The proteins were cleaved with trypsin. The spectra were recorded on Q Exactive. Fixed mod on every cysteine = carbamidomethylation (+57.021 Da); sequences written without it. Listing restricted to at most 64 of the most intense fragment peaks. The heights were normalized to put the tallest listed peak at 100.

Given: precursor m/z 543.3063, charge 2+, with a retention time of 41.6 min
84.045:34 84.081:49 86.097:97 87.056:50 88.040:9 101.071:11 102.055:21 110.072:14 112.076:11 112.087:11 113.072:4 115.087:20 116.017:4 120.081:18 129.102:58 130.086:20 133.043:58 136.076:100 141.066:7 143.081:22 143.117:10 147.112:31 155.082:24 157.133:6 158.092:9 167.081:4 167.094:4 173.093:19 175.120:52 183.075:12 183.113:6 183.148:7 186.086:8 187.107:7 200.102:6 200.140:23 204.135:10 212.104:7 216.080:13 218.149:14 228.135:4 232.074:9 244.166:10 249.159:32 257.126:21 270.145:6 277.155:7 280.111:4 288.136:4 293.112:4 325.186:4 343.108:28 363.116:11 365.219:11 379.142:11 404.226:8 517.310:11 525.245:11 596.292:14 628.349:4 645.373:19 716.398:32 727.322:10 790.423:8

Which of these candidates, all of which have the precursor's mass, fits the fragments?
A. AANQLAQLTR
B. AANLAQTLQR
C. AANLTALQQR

B: AANLAQTLQR. For the b and y ions, the match counts are 4 for A, 6 for B and 4 for C.

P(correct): 0.99
Fragment annotation:
m/z 84.05: imm Q-NH3
m/z 86.10: imm L/I
m/z 87.06: imm N
m/z 101.07: imm Q
m/z 112.09: imm R-NH3
m/z 115.09: a2
m/z 143.08: b2
m/z 158.09: y1-NH3
m/z 175.12: y1
m/z 257.13: b3
m/z 517.31: y4
m/z 628.35: y5-NH3
m/z 645.37: y5
m/z 716.40: y6